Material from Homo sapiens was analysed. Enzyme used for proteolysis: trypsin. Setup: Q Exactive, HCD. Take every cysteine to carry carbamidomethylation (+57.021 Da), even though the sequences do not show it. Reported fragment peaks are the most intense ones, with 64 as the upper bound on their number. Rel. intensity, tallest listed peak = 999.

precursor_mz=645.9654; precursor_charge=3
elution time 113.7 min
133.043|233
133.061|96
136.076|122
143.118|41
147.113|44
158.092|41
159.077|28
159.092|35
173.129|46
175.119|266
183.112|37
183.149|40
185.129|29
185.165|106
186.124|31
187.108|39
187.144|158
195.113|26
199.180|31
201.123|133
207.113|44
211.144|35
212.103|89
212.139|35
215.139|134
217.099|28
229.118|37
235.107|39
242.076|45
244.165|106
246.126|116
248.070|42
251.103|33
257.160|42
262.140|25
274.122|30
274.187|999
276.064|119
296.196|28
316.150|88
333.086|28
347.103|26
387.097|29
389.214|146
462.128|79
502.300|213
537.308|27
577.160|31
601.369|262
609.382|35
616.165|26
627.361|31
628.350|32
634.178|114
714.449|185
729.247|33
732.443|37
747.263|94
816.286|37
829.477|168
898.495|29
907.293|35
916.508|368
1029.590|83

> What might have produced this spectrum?
DCGEDGLCISDLVLDVR [almost certain, 99%]

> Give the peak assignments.
- 133.04: immonium C(cam)
- 158.09: y1-NH3
- 173.13: int. IS-CO
- 175.12: y1
- 183.11: int. IS-H2O
- 195.11: y3++
- 201.12: int. IS
- 229.12: int. DL
- 246.13: int. LC-CO
- 248.07: a2
- 257.16: y2-NH3
- 274.12: int. LC
- 274.19: y2
- 276.06: b2
- 316.15: int. ISD
- 333.09: b3
- 347.10: int. CGE
- 389.21: y3
- 462.13: b4
- 502.30: y4
- 577.16: b5
- 601.37: y5
- 616.17: b6-H2O
- 634.18: b6
- 714.45: y6
- 729.25: b7-H2O
- 747.26: b7
- 829.48: y7
- 898.50: y8-H2O
- 907.29: b8
- 916.51: y8
- 1029.59: y9

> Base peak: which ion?
Ion y2 is the peak at m/z 274.187: the last 2 residues (VR), charge 1+.

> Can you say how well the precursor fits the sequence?
+1.5 ppm, based on a calculated m/z of 645.9644.

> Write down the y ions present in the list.
y1, y2, y3, y4, y5, y6, y7, y8 and y9.

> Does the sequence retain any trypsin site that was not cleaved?
None.